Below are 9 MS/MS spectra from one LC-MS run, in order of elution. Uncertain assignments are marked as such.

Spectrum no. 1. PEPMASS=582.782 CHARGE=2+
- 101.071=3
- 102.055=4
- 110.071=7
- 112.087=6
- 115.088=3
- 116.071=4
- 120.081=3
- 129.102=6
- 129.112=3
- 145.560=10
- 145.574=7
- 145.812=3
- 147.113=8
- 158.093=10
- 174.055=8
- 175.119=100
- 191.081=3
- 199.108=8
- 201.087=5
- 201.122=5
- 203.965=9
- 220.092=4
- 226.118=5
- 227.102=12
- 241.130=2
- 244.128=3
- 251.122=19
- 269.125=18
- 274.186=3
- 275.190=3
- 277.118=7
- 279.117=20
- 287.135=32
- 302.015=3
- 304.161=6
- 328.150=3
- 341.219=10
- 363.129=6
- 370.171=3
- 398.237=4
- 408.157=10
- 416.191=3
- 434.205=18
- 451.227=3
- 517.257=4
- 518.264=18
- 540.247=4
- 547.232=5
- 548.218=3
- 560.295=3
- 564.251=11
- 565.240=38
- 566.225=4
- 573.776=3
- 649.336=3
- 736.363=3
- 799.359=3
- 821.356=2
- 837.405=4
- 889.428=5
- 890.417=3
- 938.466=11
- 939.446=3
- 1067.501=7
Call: PETTSTC[Carbamidomethyl]QLK
Estimated confidence: 0.90
Competing matches: none close
Monoisotopic mass: 1163.5492 Da | Intensity explained: 14% | From protein: Thrombospondin type-1 domain-containing protein 4 (THSD4, Q6ZMP0) | Protein positions: 725-734 | Protein's organism: Homo sapiens | Observed mass: 1163.549 Da | Stretches of unproven order: T6-L9
Explained peaks:
imm Q: 101.071
imm E: 102.055
y1-H2O: 129.102
y1: 147.113
a2: 199.108
b2: 227.102
b3: 328.150
prec-H2O^2: 573.776
y5: 649.336
y6: 736.363
y7: 837.405
y8: 938.466
y9: 1067.501

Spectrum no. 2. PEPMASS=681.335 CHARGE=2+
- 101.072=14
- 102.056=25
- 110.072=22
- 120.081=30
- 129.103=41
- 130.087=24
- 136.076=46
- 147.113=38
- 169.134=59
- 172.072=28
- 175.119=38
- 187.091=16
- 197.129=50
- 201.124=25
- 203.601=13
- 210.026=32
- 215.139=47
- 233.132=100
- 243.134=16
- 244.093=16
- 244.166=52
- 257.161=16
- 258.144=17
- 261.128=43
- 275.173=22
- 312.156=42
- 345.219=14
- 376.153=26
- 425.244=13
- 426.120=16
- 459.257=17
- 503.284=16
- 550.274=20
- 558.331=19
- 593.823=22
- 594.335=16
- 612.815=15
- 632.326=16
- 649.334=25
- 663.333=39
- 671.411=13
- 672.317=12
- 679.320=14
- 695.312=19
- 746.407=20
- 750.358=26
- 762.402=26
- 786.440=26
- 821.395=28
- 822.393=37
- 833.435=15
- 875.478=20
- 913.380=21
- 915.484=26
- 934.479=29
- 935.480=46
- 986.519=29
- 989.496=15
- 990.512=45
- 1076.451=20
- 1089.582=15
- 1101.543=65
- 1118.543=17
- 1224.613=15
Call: M[Oxidation]LDAEDIVNTPK
Estimated confidence: 0.99
Competing matches: none close
Monoisotopic mass: 1360.6544 Da | Intensity explained: 39% | Observed mass: 1360.655 Da | Stretches of unproven order: M1-L2
Explained peaks:
imm E: 102.056
y1-H2O: 129.103
y1-NH3: 130.087
y1: 147.113
b2-CH4SO: 197.129
a2: 233.132
y2: 244.166
b2: 261.128
b3-CH4SO: 312.156
y3: 345.219
b3: 376.153
y4: 459.257
y5: 558.331
prec-CH4SO^2: 649.334
y6: 671.411
y7: 786.440
y8: 915.484
y9: 986.519
y10: 1101.543

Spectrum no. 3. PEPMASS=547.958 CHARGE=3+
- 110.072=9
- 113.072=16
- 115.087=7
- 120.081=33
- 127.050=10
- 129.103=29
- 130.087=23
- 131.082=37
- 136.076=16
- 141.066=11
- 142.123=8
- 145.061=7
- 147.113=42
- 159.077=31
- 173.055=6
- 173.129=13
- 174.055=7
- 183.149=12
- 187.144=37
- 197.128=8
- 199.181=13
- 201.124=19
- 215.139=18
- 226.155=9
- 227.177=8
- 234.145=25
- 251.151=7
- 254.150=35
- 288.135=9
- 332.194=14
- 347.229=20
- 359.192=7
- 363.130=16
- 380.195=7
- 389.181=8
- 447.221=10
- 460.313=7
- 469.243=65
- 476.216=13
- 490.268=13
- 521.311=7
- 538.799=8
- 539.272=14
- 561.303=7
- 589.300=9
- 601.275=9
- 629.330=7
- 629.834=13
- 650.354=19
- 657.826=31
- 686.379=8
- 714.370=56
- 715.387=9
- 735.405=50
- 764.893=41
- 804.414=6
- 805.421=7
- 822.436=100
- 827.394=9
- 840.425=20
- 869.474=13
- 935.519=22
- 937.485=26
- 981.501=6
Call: ITLLW[Dioxidation]RPPADDGGAK
Estimated confidence: 0.85
Competing matches: none of these 0.15
Monoisotopic mass: 1640.8522 Da | Intensity explained: 29% | From protein: Titin (TTN, Q8WZ42) | Protein positions: 27910-27924 | Protein's organism: Homo sapiens | Observed mass: 1640.852 Da | Stretches of unproven order: L4-R6, P7-D10, G12-A14
Explained peaks:
y1-H2O: 129.103
y1-NH3: 130.087
y1: 147.113
a2: 187.144
b2-H2O: 197.128
y2-NH3: 201.124
b2: 215.139
y4: 332.194
y5: 447.221
y12^2: 657.826
y13^2: 714.370
y14^2: 764.893
y9: 827.394

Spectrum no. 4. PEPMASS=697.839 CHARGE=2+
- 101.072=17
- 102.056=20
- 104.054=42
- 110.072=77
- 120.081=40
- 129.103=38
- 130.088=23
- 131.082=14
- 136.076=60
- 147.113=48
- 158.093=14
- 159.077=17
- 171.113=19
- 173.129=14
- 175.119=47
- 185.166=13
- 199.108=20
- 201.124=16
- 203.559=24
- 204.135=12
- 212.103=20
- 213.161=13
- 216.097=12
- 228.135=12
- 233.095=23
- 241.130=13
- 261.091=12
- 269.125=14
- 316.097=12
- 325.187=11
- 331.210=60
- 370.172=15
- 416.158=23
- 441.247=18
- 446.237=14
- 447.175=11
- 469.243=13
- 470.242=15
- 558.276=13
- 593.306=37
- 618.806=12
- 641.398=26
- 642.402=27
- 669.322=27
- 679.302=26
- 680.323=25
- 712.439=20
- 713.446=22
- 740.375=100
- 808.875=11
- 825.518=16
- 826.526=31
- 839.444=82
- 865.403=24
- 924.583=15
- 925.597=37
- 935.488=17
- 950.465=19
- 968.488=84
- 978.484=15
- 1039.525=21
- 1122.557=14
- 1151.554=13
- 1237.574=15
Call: ASNT[Dehydrated]AEVFFDGVR
Estimated confidence: 0.90
Competing matches: none close
Monoisotopic mass: 1393.6626 Da | Intensity explained: 36% | From protein: Very long-chain specific acyl-CoA dehydrogenase, mitochondrial (ACADVL, P49748) | Protein positions: 304-316 | Protein's organism: Homo sapiens | Observed mass: 1393.663 Da | Stretches of unproven order: A1-S2, G11-V12
Explained peaks:
imm E: 102.056
imm F: 120.081
a2: 131.082
y1-NH3: 158.093
b2: 159.077
y1: 175.119
int(NT[Dehydrated]A): 269.125
y3: 331.210
y4: 446.237
y5: 593.306
y11^2: 618.806
y6: 740.375
y7: 839.444
y8: 968.488
y9: 1039.525
y10: 1122.557

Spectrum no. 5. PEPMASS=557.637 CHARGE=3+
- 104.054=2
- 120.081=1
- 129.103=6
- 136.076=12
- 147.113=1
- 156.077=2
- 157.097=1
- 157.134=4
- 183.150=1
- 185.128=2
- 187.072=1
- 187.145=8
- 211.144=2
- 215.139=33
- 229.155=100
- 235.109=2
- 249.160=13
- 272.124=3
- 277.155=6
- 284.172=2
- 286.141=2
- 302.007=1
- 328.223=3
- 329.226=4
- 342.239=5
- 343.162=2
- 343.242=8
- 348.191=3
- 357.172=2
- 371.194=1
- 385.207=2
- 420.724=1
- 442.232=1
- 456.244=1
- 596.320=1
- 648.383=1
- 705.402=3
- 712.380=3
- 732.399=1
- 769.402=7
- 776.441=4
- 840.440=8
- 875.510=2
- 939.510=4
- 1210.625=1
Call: IYAIGDVVAGPM[Oxidation]LAHK
Estimated confidence: 0.85
Competing matches: IYAIGDVVAGP[Oxidation]MLAHK 0.15
The fragments leave the site open.
Monoisotopic mass: 1669.8862 Da | Intensity explained: 32% | From protein: Dihydrolipoyl dehydrogenase, mitochondrial (DLD, P09622) | Protein positions: 350-365 | Protein's organism: Homo sapiens | Observed mass: 1669.889 Da | Stretches of unproven order: I1-Y2, G5-V7, P11-A14
Explained peaks, assuming the first:
imm M: 104.054
y1-H2O: 129.103
imm Y: 136.076
y1: 147.113
a2: 249.160
int(GDV): 272.124
b2: 277.155
y2: 284.172
int(IGD): 286.141
b3: 348.191
int(GDVV): 371.194
y7^2: 385.207
y8^2: 420.724
y6-CH4SO: 648.383
y7-CH4SO: 705.402
y6: 712.380
b7: 732.399
y7: 769.402
y8-CH4SO: 776.441
y8: 840.440
y9-CH4SO: 875.510
y9: 939.510
y12: 1210.625

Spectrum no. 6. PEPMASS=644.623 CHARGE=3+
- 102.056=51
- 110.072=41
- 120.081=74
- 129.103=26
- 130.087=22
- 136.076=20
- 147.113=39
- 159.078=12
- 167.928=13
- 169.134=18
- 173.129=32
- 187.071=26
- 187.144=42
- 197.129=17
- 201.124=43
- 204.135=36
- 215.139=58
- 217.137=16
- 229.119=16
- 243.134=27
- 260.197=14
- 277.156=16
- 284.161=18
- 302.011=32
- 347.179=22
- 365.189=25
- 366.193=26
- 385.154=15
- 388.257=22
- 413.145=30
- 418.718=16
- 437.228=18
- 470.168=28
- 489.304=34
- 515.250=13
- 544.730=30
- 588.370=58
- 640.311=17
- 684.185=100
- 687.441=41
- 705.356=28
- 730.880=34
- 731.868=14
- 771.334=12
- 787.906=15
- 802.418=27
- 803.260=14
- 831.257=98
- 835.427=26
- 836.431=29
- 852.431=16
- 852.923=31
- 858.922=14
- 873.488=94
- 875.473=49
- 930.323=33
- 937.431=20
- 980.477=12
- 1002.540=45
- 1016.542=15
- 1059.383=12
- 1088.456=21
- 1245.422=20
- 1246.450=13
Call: C[Pyro-carbamidomethyl]HGC[Carbamidomethyl]GEFVEGEVVTALGK
Estimated confidence: 0.35
Competing matches: none of these 0.65
Observed mass: 1930.847 Da
Explained peaks:
imm E: 102.056
imm H: 110.072
imm F: 120.081
y1-H2O: 129.103
y1-NH3: 130.087
y1: 147.113
int(GE-CO): 159.078
int(VT-CO): 173.129
int(GE): 187.071
int(VT): 201.124
y2: 204.135
int(VE): 229.119
y4: 388.257
y5: 489.304
y6: 588.370
b6: 684.185
y7: 687.441
a7: 803.260
b7: 831.257
y9: 873.488
b8: 930.323
y10: 1002.540
b9: 1059.383
b11: 1245.422

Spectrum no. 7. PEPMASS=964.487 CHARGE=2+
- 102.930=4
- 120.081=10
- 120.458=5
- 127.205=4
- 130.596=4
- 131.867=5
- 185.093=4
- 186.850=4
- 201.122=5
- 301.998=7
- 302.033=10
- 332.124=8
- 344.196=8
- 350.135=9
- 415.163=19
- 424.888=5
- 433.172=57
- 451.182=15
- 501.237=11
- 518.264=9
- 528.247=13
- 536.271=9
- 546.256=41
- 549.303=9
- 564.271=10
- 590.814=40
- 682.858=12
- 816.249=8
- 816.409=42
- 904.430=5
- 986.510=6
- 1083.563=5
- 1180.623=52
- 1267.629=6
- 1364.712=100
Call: N[Deamidated]SFTIPSPPGIPEEVGTGK
Estimated confidence: 0.90
Competing matches: none close
Monoisotopic mass: 1926.9575 Da | Intensity explained: 78% | From protein: Titin (TTN, Q8WZ42) | Protein positions: 30162-30180 | Protein's organism: Homo sapiens | Observed mass: 1926.959 Da | Stretches of unproven order: N1-F3, P6-S7, G10-I11, P12-K19
Explained peaks:
imm F: 120.081
int(PS): 185.093
b3-H2O: 332.124
y4-H2O: 344.196
b3: 350.135
b4-H2O: 433.172
b4: 451.182
a5: 536.271
b5-H2O: 546.256
int(PSPPGI): 549.303
b5: 564.271
y12^2: 590.814
y14^2: 682.858
y8: 816.409
y10: 986.510
y11: 1083.563
y12: 1180.623
y14: 1364.712

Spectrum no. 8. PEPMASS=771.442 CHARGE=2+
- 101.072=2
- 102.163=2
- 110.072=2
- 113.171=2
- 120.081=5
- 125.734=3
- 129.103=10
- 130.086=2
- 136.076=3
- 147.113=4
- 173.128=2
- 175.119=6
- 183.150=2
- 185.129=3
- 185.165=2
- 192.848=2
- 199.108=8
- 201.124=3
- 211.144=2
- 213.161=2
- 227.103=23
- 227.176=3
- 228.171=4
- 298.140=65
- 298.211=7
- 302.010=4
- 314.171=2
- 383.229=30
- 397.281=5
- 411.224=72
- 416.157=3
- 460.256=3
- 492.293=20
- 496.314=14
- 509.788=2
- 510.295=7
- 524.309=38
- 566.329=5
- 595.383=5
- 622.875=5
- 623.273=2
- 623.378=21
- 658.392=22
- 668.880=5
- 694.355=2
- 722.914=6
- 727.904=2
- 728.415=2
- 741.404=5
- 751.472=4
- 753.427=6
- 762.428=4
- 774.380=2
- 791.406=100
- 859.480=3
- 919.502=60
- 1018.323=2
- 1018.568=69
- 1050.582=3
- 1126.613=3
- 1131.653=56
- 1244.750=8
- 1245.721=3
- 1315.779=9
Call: PEAIIVKPSDIFGR
Estimated confidence: 0.99
Competing matches: none close
Monoisotopic mass: 1540.8613 Da | Intensity explained: 88% | From protein: NADH dehydrogenase [ubiquinone] 1 alpha subcomplex subunit 9, mitochondrial (NDUFA9, Q16795) | Protein positions: 196-209 | Protein's organism: Homo sapiens | Observed mass: 1540.869 Da | Stretches of unproven order: S9-D10, I11-G13
Explained peaks:
imm F: 120.081
y1: 175.119
int(AI): 185.129
int(IV-CO): 185.165
a2: 199.108
int(IV): 213.161
b2: 227.103
int(II): 227.176
int(VK): 228.171
b3: 298.140
int(AII): 298.211
int(EAI): 314.171
a4: 383.229
int(AIIV): 397.281
b4: 411.224
y8^2: 460.256
y4: 492.293
a5: 496.314
y9^2: 509.788
b5: 524.309
y10^2: 566.329
a6: 595.383
y11^2: 622.875
b6: 623.378
y12^2: 658.392
y6: 694.355
y13^2: 722.914
b7: 751.472
prec-H2O^2: 762.428
y7-NH3: 774.380
y7: 791.406
y8: 919.502
y9: 1018.568
b10: 1050.582
y10: 1131.653
y12: 1315.779

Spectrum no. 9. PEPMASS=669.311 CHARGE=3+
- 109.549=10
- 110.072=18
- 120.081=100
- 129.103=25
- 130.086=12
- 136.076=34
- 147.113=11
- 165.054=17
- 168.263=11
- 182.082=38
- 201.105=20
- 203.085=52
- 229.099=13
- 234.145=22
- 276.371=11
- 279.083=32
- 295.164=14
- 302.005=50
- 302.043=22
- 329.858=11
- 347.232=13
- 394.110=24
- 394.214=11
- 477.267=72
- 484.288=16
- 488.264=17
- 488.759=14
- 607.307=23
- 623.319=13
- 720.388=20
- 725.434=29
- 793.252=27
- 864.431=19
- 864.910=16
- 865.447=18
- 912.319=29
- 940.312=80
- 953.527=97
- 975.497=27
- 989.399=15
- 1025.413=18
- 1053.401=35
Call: M[Oxidation]MDFETFLPMLQHISK with a sodium ion in place of a proton (+21.982 Da); the site is not settled
Estimated confidence: 0.50
Competing matches: MM[Oxidation]DFETFLPMLQHISK with a sodium ion in place of a proton (+21.982 Da) (unlocalised) 0.40
The fragments leave the site open.
From protein: Myosin light chain 3 (MYL3, P08590) | Protein positions: 108-123 | Protein's organism: Homo sapiens | Observed mass: 2004.911 Da
Explained peaks, assuming the first:
imm H: 110.072
imm F: 120.081
y1-H2O: 129.103
y1-NH3: 130.086
y1: 147.113
int(PM-CO): 201.105
int(PM): 229.099
y2: 234.145
b2: 279.083
y3: 347.232
b3: 394.110
y8^2: 477.267
y4: 484.288
int(PMLQH): 607.307
int(PMLQHI): 720.388
y6: 725.434
b6: 793.252
y14^2: 864.431
a7: 912.319
b7: 940.312
y8: 953.527
b8-CH4SO: 989.399
a8: 1025.413
b8: 1053.401

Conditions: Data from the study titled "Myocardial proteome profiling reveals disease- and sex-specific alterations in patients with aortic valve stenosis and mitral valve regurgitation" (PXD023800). The material is from Homo sapiens. Left ventricular myocardial biopsies from patients with aortic valve stenosis, mitral valve regurgitation and healthy donor hearts were profiled by label-free proteomics to find disease- and sex-specific protein changes. Individual samples were measured on an Orbitrap Fusion, and a pooled reference peptide mix from all groups was measured on a Q Exactive HF-X. Recorded for this sample: run type: pooled QC; method: Q Exactive HF-X, label-free data-dependent acquisition, unfractionated. Enzymatic digestion was performed using trypsin. The experiment used HCD for fragmentation.